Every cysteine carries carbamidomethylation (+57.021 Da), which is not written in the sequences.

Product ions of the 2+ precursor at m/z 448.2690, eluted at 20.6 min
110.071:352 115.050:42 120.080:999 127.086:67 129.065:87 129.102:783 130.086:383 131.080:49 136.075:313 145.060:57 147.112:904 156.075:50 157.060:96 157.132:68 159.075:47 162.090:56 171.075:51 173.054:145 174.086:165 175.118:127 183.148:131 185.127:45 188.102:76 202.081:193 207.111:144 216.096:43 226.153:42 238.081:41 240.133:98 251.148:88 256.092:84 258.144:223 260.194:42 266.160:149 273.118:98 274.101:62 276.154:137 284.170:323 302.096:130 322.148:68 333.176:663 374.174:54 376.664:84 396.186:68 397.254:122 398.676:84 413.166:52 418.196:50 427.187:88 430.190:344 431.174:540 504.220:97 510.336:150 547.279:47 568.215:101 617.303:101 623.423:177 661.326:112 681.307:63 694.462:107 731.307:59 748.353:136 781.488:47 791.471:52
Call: NSALIIHK
Chance of being right: 99%
Modified residues: none; Formula: C40H70N12O11; Matched intensity: 39%; Bonds covered: 7 of 7; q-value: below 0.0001; Organism: Homo sapiens; Neutral mass: 894.523 Da; Order not shown by the fragments: none
Peak labels: H immonium 110.071; y_1-H2O+ 129.102; y_1-NH3+ 130.086; y_1+ 147.112; a_2+ 174.086; b_2+ 202.081; b_3-NH3+ 256.092; y_2-H2O+ 266.160; b_3+ 273.118; y_2+ 284.170; y_3+ 397.254; y_4+ 510.336; y_5+ 623.423; y_6+ 694.462; y_7+ 781.488

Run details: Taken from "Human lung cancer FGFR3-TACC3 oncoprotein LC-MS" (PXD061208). organism=Homo sapiens. Experimental condition: strain: A549; material: cell lysate immunoprecipitate; extract: anti-FLAG immunoprecipitation. Digestion: trypsin. Instrument: Orbitrap Exploris 480; fragmentation: HCD.